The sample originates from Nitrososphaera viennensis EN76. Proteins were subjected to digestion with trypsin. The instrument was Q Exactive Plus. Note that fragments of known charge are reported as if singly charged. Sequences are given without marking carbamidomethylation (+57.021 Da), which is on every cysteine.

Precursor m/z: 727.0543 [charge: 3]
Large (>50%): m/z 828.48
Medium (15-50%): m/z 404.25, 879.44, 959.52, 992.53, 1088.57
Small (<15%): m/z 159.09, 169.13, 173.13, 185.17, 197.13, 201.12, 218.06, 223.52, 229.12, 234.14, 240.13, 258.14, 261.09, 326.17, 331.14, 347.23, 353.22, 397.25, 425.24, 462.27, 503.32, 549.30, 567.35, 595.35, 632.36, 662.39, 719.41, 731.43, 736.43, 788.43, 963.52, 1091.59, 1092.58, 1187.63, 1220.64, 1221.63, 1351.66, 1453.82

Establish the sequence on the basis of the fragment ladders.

The neutral mass is 2178.141 Da for the 3+ precursor at m/z 727.0543.

y ladder from the C-terminus, baseline water + proton = 19.018:
y2 234.14: +215.12 = a gap (could be K + S, in either order)
y3 347.23: +113.09 = L/I
y4 404.25: +57.02 = G
y5 503.32: +99.07 = V
y6 632.36: +129.04 = E
y7 731.43: +99.07 = V
y8 828.48: +97.05 = P
y9 959.52: +131.04 = M
y10 1088.57: +129.05 = E
y11 1187.63: +99.06 = V
The gap from the last y ion to the whole peptide (MH+) is 991.52, which corresponds to a gap, left open

b ladder, starting at 1.007 for a proton, read from the N-terminus:
b? 462.27: +461.26 = a gap, left open
b? 549.30: +87.03 = S
b? 662.39: +113.09 = L/I
b? 719.41: +57.02 = G
b? 879.44: +160.03 = C(+57.02)
b? 992.53: +113.09 = L/I
b? 1091.59: +99.06 = V
b? 1220.64: +129.05 = E

Partial sequence: (461.26 Da)SLGCLVEMPVEVGL(215.12 Da). Any L could be I.

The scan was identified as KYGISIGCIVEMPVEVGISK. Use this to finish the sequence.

Gap 461.26 -> KYGI (461.264)
Gap 215.12 -> SK (215.127)
Whole peptide: calculated 2178.143 Da, measured 2178.141.

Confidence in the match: 0.99
Peak labels: 828.48 y8; 992.53 b9; 879.44 b8; 1088.57 y10; 959.52 y9; 404.25 y4; 632.36 y6; 1220.64 b11; 503.32 y5; 731.43 y7; 326.17 internal PVE; 229.12 internal VE; 662.39 b6; 169.13 internal PV-CO; 234.14 y2; 425.24 internal PVEV; 462.27 b4; 197.13 internal PV; 1091.59 b10; 201.12 internal IS; 719.41 b7; 1187.63 y11; 595.35 internal PVEVGI; 331.14 internal IGC; 173.13 internal IS-CO; 261.09 internal EM; 258.14 internal GIS; 218.06 internal GC; 240.13 internal GIS-H2O; 347.23 y3; 549.30 b5